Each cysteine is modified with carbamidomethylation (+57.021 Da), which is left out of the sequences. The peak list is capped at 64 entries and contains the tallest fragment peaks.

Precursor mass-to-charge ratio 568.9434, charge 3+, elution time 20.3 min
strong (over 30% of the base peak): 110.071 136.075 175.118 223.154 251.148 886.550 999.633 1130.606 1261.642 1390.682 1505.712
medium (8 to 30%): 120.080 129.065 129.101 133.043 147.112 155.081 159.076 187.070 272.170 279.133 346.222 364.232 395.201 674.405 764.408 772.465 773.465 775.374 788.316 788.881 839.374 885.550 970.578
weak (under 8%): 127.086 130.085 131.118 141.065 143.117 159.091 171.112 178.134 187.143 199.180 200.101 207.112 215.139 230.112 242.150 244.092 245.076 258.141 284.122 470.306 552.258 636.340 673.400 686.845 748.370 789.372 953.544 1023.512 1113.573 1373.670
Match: GAADEMCSSGLRPVVR [0.99]
Molecular formula: C68H117N23O24S2
Error: +0.0 ppm
Measured neutral mass: 1703.808 Da
Ion assignments:
129.065  b2
133.043  imm. C(cam)
175.118  y1
200.101  b3
258.141  internal-SGL
470.306  y4
686.845  y12-18^2
788.881  y14^2
953.544  y9-17
970.578  y9
1113.573  y10-17
1130.606  y10
1261.642  y11
1373.670  y12-17
1390.682  y12
1505.712  y13

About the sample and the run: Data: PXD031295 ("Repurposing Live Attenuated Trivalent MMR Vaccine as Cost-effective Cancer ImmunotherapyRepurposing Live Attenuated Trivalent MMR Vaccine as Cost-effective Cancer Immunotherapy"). This sample is of Mus musculus origin. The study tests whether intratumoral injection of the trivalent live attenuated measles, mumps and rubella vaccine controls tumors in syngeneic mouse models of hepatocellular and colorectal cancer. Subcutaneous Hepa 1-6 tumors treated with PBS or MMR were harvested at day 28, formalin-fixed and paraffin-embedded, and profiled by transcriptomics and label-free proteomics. Proteins were digested with trypsin. MS instrument: Orbitrap Exploris 480.